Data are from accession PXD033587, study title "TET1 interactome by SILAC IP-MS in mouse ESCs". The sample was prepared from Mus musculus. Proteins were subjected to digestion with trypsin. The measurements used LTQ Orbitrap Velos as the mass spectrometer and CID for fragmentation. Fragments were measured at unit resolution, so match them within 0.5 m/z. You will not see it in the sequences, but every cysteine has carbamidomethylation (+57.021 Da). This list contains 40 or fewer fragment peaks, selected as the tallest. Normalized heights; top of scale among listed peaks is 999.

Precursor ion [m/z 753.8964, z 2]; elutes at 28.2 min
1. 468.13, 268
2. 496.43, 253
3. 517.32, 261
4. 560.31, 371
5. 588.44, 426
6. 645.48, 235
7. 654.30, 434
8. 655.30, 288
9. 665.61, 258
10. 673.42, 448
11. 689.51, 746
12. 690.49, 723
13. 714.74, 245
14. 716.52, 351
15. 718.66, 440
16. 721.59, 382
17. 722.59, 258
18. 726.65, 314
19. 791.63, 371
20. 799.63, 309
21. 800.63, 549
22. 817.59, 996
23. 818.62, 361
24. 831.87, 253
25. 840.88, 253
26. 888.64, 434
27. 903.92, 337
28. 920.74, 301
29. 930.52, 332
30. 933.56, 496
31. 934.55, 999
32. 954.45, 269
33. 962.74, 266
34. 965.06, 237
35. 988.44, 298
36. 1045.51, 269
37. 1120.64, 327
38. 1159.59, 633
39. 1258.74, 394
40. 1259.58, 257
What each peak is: {"517.32": "y4", "560.31": "b5-NH3", "588.44": "y5", "689.51": "y6", "817.59": "y7", "930.52": "y8", "1159.59": "y10", "1258.74": "y11", "1259.58": "y11 13C"}
Proposed peptide: TFVDNIQTAFNTK[Label:13C(6)15N(2)]
How sure: 99%
Elemental formula: C61[13C]6H103N15[15N]2O22
Precursor mass error: +11.7 ppm
Intensity explained: 28%
Bond coverage: 7 of 12
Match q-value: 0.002
Protein: Integrator complex subunit 1 (Ints1, Q6P4S8)
Taxon: Mus musculus
Neutral mass: 1505.778 Da